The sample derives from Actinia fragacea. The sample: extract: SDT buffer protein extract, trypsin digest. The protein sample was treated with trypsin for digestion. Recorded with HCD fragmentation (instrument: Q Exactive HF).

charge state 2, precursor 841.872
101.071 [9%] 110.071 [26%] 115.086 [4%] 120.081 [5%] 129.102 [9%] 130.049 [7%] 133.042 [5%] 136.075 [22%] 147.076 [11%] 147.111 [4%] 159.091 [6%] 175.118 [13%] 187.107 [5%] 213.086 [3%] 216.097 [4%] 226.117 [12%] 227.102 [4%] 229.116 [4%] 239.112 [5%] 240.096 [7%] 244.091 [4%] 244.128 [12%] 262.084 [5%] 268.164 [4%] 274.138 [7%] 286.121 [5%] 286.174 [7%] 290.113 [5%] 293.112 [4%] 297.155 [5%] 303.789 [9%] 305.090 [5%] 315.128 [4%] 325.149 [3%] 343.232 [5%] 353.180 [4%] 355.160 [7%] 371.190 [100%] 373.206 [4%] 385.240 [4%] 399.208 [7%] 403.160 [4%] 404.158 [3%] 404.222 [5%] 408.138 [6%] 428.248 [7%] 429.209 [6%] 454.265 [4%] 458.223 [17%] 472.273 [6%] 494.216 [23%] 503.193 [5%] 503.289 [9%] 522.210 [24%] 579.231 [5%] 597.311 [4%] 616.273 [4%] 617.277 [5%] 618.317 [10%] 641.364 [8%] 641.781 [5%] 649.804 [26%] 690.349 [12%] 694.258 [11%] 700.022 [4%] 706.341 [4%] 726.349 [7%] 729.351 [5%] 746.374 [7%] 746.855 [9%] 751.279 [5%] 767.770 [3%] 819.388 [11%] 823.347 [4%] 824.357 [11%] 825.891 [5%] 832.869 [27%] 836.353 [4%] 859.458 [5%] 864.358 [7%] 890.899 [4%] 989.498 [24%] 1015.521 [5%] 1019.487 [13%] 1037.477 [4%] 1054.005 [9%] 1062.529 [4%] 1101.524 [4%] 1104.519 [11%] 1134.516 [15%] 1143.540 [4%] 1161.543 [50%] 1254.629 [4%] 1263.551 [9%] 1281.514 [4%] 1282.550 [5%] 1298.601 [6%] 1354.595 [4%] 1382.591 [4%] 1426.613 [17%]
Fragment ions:
  175.118 y1 +R
  404.222 y3 +QT
  503.289 y4 +V
  618.317 y5 +D
  746.374 y6 +Q
  859.458 y7 +L
  1019.487 y8 +C(cam)
  1134.516 y9 +D
  1263.551 y10 +E
  1426.613 y11 +Y
  729.351 y6-NH3
  239.112 b2-H2O
  240.096 b2-NH3
  403.160 b3-NH3
  101.071 a1
  832.869 parent-H2O++
  408.138 internal YED
  133.042 imm(C(cam))
  136.075 imm(Y)
Leading candidate: QQYEDC(cam)LQDVQTR
Confidence: secure, 99%
Modified residues: carbamidomethylation on C6; Calculated monoisotopic mass: 1681.7366 Da; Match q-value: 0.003; Protein match: Centrosome-associated protein CEP250-like (LOC116292767, A0A6P8HHX7); Location: 797-809; Observed mass: 1681.729 Da; Stretches of unproven order: Q11-T12